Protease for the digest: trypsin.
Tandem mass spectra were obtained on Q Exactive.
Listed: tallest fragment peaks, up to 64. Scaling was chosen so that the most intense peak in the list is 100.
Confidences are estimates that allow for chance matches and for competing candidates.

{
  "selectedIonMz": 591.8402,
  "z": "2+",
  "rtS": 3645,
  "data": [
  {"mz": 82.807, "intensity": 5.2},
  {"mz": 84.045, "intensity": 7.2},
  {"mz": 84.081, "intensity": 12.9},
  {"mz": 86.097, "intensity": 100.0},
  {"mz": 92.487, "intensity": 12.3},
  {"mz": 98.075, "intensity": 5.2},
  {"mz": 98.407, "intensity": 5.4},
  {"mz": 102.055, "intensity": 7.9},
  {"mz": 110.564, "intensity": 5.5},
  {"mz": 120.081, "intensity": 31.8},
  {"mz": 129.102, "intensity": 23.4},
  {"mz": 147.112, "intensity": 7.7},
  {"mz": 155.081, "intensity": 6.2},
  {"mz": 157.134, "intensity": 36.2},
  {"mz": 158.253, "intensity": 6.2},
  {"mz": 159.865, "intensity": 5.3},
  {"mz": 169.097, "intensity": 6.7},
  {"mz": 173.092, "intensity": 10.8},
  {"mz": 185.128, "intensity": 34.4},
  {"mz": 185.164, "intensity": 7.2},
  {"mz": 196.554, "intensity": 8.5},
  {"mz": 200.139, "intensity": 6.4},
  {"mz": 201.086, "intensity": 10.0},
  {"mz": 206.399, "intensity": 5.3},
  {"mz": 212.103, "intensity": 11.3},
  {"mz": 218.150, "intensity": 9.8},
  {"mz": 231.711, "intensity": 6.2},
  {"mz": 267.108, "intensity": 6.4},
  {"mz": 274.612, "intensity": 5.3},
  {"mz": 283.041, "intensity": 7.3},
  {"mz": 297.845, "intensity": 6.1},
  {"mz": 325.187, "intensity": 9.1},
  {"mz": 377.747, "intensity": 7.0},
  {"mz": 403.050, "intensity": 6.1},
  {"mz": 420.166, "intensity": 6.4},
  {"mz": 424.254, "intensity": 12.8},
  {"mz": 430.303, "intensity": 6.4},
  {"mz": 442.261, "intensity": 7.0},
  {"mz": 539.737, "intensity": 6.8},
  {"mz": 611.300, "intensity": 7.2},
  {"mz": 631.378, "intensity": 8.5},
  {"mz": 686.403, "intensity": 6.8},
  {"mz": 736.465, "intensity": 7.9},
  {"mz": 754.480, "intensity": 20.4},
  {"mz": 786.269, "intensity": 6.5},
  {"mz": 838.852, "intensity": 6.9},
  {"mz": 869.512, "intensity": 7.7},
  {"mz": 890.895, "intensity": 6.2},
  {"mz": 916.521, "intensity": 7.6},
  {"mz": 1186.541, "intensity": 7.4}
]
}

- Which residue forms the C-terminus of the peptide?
  It is lysine (K).

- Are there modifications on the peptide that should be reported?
  No, nothing to report.

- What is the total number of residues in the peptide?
  Its length is 11 residues.

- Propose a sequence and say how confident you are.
    LAEDPNIVIAK - almost certain

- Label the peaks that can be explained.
  Imm-E-18 (84.045) | Imm-K-17 (84.081) | Imm-L/I (86.097) | Imm-E (102.055) | y1-18 (129.102) | y1 (147.112) | a2 (157.134) | b2 (185.128) | y2-18 (200.139) | y2 (218.150) | int PNI (325.187) | y7^2 (377.747) | int PNIV (424.254) | y4 (430.303) | y7 (754.480) | y8 (869.512)

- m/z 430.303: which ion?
  m/z 430.303 is due to y4, that is, the last 4 residues (VIAK), charge 1+.

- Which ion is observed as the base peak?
  The signal at m/z 86.097 corresponds to Imm-L/I, namely the immonium ion of leucine or isoleucine.